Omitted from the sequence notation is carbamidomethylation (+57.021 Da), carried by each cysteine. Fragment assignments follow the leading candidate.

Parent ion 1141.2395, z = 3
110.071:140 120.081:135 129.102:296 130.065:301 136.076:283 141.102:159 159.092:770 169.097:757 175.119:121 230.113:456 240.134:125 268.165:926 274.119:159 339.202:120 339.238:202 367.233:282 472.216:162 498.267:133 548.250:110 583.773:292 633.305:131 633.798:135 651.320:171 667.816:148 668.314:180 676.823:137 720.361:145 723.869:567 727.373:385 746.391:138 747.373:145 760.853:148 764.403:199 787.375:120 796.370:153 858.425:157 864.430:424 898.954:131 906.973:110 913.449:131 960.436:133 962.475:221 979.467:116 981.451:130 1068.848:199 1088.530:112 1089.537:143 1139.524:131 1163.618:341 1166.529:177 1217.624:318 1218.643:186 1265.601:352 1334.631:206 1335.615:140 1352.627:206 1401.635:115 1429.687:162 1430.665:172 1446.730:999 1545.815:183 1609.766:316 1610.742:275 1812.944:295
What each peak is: y2 +PN = 230.113, y7 = 727.373, y8 +H = 864.430, y9 +D = 979.467, y14 = 1446.730, y14(2+) = 723.869, y15 +V = 1545.815, y18 +PAV = 1812.944, y18(2+) = 906.973, b6 = 651.320, b7 +I = 764.403, b9 +GC = 981.451, b10(2+) +N = 548.250, b11 +A = 1166.529, b11(2+) = 583.773, b12 +V = 1265.601, b12(2+) = 633.305, b13 +S = 1352.627, b13(2+) = 676.823, b15 +WA = 1609.766, y14-NH3 = 1429.687, b7-H2O = 746.391, b7-NH3 = 747.373, b13-H2O = 1334.631, b13-NH3 = 1335.615, b13-H2O(2+) = 667.816, b13-NH3(2+) = 668.314, b14-H2O(2+) = 760.853, b15-H2O(2+) = 796.370, internal-AP-CO = 141.102, internal-AP = 169.097, internal-APA = 240.134, internal-PAV = 268.165, internal-SW = 274.119, internal-APAV = 339.202, internal-PAVV = 367.233, internal-PSGQK = 498.267, imm. H = 110.071, imm. W = 159.092
Shortlist:
1. INNAHTIGCNAVSWAPAVVPGSLIDHPSGQKPN (90%)
PTMs: only the fixed ones
Molecular formula: C149H233N45O46S
Monoisotopic mass: 3420.6997 Da
Precursor error: -0.9 ppm
Share of listed intensity explained: 70%
Bonds covered: 14 of 32
Protein match: Protein SEC13 homolog (SEC13, P55735)
Protein's organism: Homo sapiens
Neutral mass: 3420.697 Da
Residues the ladder does not order: I1-T6, G8-C9, W14-A15, P16-V18, P20-I24, P27-K31, P32-N33

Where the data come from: The sample comes from Homo sapiens. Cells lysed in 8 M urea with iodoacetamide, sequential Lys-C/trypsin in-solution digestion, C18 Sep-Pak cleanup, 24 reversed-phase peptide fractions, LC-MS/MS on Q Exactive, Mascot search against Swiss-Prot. Sample conditions: run type: fraction series; strain: HCCLM3; material: cells; health: hepatocellular carcinoma; method: Q Exactive, data-dependent LC-MS/MS. Fragmentation by HCD.